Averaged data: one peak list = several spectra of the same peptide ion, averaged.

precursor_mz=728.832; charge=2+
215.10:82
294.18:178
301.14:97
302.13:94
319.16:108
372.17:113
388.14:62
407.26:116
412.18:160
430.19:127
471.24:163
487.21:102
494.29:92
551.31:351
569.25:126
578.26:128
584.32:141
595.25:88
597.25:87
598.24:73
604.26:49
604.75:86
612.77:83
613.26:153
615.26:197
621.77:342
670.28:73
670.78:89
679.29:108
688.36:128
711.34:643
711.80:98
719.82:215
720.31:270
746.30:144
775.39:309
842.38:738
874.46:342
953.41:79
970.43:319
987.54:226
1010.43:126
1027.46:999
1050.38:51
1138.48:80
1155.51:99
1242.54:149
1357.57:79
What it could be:
  VDSQGQMC[Carbamidomethyl]GSIFK (0.99)
Formula: C60H97N17O21S2; Matched intensity: 78%; Backbone bonds with an ion: 11 of 12; Residues whose order the peaks leave open: F12-K13
Explained peaks: 215.10 b2, 294.18 y2, 302.13 b3, 388.14 internal DSQG, 407.26 y3, 412.18 b4-H2O, 430.19 b4, 487.21 b5, 494.29 y4, 551.31 y5, 569.25 y10-H2O++, 578.26 y10++, 597.25 b6-H2O, 598.24 b6-NH3, 612.77 y11-H2O++, 613.26 y11-NH3++, 615.26 b6, 621.77 y11++, 670.28 y12-H2O++, 670.78 y12-NH3++, 679.29 y12++, 711.34 y6, 719.82 p-H2O++, 720.31 p-NH3++, 746.30 b7, 842.38 y7, 953.41 y8-NH3, 970.43 y8, 1010.43 y9-NH3, 1027.46 y9, 1050.38 b10, 1138.48 y10-NH3, 1155.51 y10, 1242.54 y11, 1357.57 y12

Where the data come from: The sample comes from Zea mays. These are CID spectra.